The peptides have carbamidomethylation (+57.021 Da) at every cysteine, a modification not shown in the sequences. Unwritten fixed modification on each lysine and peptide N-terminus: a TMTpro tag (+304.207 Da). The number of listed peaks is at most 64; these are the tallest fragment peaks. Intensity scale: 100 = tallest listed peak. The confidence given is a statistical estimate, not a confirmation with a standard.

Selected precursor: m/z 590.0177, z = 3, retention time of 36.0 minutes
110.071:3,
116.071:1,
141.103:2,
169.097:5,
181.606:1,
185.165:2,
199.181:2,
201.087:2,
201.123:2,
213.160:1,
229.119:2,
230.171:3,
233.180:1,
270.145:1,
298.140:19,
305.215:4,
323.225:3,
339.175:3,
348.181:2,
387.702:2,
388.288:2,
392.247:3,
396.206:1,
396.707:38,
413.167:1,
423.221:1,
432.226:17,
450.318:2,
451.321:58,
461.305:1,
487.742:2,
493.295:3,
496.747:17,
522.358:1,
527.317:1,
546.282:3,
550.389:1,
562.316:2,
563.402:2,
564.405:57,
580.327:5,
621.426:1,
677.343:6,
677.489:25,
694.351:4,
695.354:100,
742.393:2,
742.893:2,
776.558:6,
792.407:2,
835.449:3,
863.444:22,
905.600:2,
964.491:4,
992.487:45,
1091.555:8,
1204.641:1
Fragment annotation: 451.321 [y1], 564.405 [y2], 677.489 [y3], 776.558 [y4], 905.600 [y5], 392.247 [b1], 493.295 [b2], 580.327 [b3], 695.354 [b4], 792.407 [b5], 863.444 [b6], 992.487 [b7], 1091.555 [b8], 1204.641 [b9], 562.316 [b3-H2O], 677.343 [b4-H2O], 835.449 [a6], 964.491 [a7], 141.103 [PA-CO internal], 169.097 [PA internal], 185.165 [VL-CO internal], 201.087 [AE internal], 201.123 [EV-CO internal], 213.160 [VL internal], 229.119 [EV internal], 298.140 [PAE internal], 413.167 [DPAE internal], 305.215 [intact tag]
Hits:
- STSDPAEVLIK, probability 99%
Chemical formula: C66[13C]14H136N14[15N]4O25; Theoretical neutral mass: 1767.0275 Da; Explained intensity: 76%; Bond coverage: 10 of 10; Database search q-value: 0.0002; Source protein: Protein LYRIC (Mtdh, Q80WJ7); Residues: 491-501; Protein's organism: Mus musculus; Specificity: one end was not made by the enzyme

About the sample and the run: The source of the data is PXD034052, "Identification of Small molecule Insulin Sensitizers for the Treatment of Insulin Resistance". Species: Mus musculus. Reduction, alkylation, SP3 cleanup, trypsin/Lys-C digestion, TMTpro-16plex labelling, pooling, basic pH reverse-phase fractionation (24 fractions, 12 analysed), stage-tip desalting, LC-MS/MS on Orbitrap Eclipse. Conditions of this sample: multiplex: pooled TMTpro-16plex channels of mixed experimental conditions. The sample was digested using trypsin. Data were collected with HCD fragmentation on Orbitrap Eclipse.